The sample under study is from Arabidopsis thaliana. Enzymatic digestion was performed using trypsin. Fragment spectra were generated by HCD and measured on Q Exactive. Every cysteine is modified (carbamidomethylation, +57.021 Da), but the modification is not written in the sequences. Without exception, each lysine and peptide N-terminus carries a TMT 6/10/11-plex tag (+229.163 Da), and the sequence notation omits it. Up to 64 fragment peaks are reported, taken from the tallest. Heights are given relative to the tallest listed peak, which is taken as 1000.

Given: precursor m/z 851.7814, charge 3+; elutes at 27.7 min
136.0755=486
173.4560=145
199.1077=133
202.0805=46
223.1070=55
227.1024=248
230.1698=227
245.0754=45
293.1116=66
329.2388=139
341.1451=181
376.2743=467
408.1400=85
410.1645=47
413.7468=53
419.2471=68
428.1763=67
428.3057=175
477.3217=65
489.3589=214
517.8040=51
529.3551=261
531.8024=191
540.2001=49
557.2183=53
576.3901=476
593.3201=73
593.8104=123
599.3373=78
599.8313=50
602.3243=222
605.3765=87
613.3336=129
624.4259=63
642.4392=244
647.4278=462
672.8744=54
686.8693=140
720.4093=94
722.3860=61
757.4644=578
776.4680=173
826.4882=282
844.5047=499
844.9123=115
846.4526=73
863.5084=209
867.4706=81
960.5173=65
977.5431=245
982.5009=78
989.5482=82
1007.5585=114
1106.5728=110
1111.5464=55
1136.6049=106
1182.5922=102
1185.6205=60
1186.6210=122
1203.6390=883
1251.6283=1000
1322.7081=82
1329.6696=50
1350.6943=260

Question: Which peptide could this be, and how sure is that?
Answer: VVTIDSYEDVPENSEASLK (confident)

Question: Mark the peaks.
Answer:
- 376.2743: y1+
- 489.3589: y2+
- 576.3901: y3+
- 647.4278: y4+
- 776.4680: y5+
- 863.5084: y6+
- 977.5431: y7+
- 1203.6390: y9+
- 602.3243: y9++
- 329.2388: b1+
- 428.3057: b2+
- 529.3551: b3+
- 642.4392: b4+
- 757.4644: b5+
- 844.5047: b6+
- 1007.5585: b7+
- 1136.6049: b8+
- 1251.6283: b9+
- 1350.6943: b10+
- 960.5173: y7-NH3+
- 1185.6205: y9-H2O+
- 1186.6210: y9-NH3+
- 593.3201: y9-H2O++
- 593.8104: y9-NH3++
- 624.4259: b4-H2O+
- 826.4882: b6-H2O+
- 989.5482: b7-H2O+
- 1322.7081: a10+
- 199.1077: internal PE-CO
- 202.0805: internal NS
- 227.1024: internal PE
- 245.0754: internal ED
- 293.1116: internal YE
- 341.1451: internal PEN
- 408.1400: internal YED
- 428.1763: internal PENS
- 557.2183: internal PENSE
- 136.0755: Y immonium
- 230.1698: tag ion

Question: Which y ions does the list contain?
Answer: y1, y2, y3, y4, y5, y6, y7 and y9.